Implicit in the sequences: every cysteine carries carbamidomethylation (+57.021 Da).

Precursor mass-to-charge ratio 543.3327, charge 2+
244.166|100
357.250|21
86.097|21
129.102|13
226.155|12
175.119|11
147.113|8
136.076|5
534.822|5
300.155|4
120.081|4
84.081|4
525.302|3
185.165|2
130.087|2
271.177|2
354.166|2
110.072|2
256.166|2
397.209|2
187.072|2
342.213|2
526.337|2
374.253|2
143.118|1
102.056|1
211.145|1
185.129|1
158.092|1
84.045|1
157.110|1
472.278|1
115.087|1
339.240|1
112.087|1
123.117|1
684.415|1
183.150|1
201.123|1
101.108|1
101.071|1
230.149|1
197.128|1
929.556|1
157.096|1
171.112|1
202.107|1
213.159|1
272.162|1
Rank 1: RVFPAINIR
Probability correct: 99%
Molecular formula: C50H84N16O11
Error: +0.3 ppm
Backbone bonds with an ion: 4 of 8
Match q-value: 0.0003
Measured neutral mass: 1084.651 Da
Ion assignments:
m/z 86.097: imm. L/I
m/z 175.119: y1
m/z 534.822: precursor-NH3++
m/z 120.081: imm. F
m/z 271.177: y2-NH3
m/z 342.213: y6++
m/z 158.092: y1-NH3
m/z 157.110: y1-H2O
m/z 112.087: imm. R-NH3
m/z 684.415: b6
m/z 929.556: y8

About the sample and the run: Cleavage enzyme: trypsin. Which instrument and fragmentation? Q Exactive HF-X and HCD.